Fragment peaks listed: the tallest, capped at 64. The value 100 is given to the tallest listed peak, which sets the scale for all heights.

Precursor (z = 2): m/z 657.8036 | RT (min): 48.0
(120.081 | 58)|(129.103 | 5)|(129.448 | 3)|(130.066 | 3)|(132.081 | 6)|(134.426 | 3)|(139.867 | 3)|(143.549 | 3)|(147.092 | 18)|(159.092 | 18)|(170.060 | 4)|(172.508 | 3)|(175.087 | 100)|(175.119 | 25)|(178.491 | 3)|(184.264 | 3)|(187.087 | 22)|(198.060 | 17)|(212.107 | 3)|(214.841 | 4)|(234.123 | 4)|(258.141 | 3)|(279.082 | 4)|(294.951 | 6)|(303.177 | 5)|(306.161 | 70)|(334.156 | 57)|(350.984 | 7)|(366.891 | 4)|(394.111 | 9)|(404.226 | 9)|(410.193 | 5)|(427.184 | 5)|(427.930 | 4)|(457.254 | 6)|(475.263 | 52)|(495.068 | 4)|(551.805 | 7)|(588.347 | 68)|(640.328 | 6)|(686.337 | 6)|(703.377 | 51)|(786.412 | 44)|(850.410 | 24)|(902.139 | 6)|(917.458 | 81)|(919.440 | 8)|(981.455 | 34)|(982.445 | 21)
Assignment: FWMM[Oxidation]DIATQR 0.99
Modifications: oxidation on M4
From protein: Zinc finger protein 223 (ZNF223, Q9UK11)
Location: 65-74
Protein's organism: Homo sapiens
Neutral mass: 1313.593 Da
Order taken from the database: F1-W2
Labelled peaks: 917.46 [y8-64], 306.16 [a2], 588.35 [y5], 120.08 [immonium F], 334.16 [b2], 475.26 [y4], 703.38 [y6], 786.41 [y7-64], 981.46 [y8], 175.12 [y1], 850.41 [y7], 159.09 [immonium W], 404.23 [y3], 394.11 [int MM[Oxidation]D], 457.25 [y4-18], 303.18 [y2], 279.08 [int MM[Oxidation]]

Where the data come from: The material is from Homo sapiens. The digesting enzyme was trypsin. Fragmentation mode: HCD.